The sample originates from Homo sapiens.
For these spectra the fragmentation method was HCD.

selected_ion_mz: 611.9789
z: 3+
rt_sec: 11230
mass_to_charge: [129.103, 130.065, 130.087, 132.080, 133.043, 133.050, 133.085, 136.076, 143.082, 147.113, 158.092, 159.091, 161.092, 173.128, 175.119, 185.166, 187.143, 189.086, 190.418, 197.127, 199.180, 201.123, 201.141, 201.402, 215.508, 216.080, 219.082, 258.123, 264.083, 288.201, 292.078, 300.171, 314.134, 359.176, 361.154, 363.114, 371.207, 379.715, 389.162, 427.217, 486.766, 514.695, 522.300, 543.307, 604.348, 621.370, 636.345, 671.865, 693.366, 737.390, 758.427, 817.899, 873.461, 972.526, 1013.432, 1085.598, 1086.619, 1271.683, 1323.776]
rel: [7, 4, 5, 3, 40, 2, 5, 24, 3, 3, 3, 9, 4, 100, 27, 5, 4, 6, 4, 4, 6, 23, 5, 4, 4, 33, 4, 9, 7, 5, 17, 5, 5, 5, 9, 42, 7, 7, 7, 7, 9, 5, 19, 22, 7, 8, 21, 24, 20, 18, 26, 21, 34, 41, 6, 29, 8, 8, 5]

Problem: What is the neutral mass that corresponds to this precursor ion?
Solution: It comes to 1832.915 Da, via (m/z − 1.00728) × 3.

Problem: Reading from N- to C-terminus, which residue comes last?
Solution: Residue: arginine (R).

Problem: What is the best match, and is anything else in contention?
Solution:
  SLC(cam)MAWLVDHVYAIR, probability 0.99

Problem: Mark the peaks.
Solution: 175.119 (y1), 288.201 (y2), 522.300 (y4), 621.370 (y5), 758.427 (y6), 379.715 (y6(2+)), 873.461 (y7), 972.526 (y8), 486.766 (y8(2+)), 1085.598 (y9), 543.307 (y9(2+)), 1271.683 (y10), 636.345 (y10(2+)), 671.865 (y11(2+)), 737.390 (y12(2+)), 201.123 (b2), 361.154 (b3), 158.092 (y1-17), 604.348 (y5-17), 371.207 (y6-17(2+)), 173.128 (a2), 258.123 (internal-AW), 264.083 (internal-C(cam)M-28), 292.078 (internal-C(cam)M), 300.171 (internal-WL), 363.114 (internal-C(cam)MA), 389.162 (internal-MAW), 133.043 (C(cam) immonium), 136.076 (Y immonium), 159.091 (W immonium)

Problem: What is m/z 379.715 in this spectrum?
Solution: Ion: y6(2+). m/z: 379.715. Corresponds to the last 6 residues (HVYAIR), charge 2+.

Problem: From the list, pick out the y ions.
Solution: y1, y2, y4, y5, y6, y7, y8, y9, y10, y11 and y12.

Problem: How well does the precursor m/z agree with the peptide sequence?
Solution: m/z (calc) = 611.9761; error = +4.5 ppm.